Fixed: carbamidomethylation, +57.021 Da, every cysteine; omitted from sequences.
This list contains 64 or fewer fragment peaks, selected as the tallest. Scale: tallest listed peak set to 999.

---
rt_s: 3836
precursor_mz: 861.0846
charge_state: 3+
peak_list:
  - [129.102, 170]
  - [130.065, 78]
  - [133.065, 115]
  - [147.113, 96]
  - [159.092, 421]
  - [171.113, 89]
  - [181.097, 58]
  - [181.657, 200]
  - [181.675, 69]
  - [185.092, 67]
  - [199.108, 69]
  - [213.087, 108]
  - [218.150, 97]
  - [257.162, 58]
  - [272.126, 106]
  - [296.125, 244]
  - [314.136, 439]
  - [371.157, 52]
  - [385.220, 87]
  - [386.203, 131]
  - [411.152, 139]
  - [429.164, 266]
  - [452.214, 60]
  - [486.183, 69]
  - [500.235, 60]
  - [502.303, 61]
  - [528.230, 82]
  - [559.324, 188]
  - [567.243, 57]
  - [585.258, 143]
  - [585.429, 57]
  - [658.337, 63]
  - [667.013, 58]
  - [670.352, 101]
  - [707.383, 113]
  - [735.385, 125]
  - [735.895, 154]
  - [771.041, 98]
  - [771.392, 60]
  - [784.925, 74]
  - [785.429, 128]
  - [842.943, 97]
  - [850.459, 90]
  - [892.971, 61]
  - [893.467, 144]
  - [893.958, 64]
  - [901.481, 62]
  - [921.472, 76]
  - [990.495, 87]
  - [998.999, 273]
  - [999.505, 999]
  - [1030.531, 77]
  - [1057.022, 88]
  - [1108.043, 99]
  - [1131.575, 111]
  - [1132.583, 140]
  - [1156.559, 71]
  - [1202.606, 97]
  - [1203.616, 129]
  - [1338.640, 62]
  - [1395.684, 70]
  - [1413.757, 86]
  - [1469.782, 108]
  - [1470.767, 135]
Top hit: VGDPTDPDTDVGPLATEQGRNEVAK
Probability: 0.90
Modifications: none
Molecular formula: C107H173N31O43
Theoretical neutral mass: 2580.2304 Da
Mass error: +0.6 ppm
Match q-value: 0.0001
Species: Mycobacterium tuberculosis
Peak annotations: y1 (147.113), y2 (218.150), y8 (901.481), y9 (1030.531), y10 (1131.575), y11 (1202.606), y14 (1469.782), y14++ (735.385), y15++ (784.925), y17++ (892.971), y19++ (998.999), b3 (272.126), b6 (585.258), y19-NH3++ (990.495), b5-H2O (452.214), b6-H2O (567.243), a2 (129.102), internal-DPT-H2O (296.125), internal-DPT (314.136), internal-GDPT (371.157), internal-DPTD (429.164), internal-PDTDV (528.230), y15++ M+1 (785.429), y10 M+1 (1132.583), y11 M+1 (1203.616)

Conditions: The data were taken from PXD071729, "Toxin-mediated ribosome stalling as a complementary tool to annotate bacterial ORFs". The material is from Mycobacterium tuberculosis H37Rv. Digestion of the proteins employed trypsin. Data were collected on Orbitrap Eclipse.